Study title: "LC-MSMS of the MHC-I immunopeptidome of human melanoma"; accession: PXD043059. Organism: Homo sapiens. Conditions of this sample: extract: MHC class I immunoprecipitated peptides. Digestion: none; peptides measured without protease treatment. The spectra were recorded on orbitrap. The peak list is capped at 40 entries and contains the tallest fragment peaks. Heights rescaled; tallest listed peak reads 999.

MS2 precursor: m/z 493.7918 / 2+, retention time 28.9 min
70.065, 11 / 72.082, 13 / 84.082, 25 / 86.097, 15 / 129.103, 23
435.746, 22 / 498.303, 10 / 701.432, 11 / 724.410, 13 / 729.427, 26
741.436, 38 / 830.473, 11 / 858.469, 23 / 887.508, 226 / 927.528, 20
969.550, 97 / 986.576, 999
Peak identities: 701.432: y6 | 830.473: y7 +E | 498.303: b4 | 741.436: b6 +SR | 724.410: b6-NH3 | 986.576: precursor | 72.082: immonium V | 86.097: immonium L/I
Candidates, best first:
- RELVSRQV (90%)
Molecular formula: C41H75N15O13
Calculated monoisotopic mass: 985.5669 Da
Intensity explained: 70%
Cleavages seen: 4 of 7
Protein's organism: Homo sapiens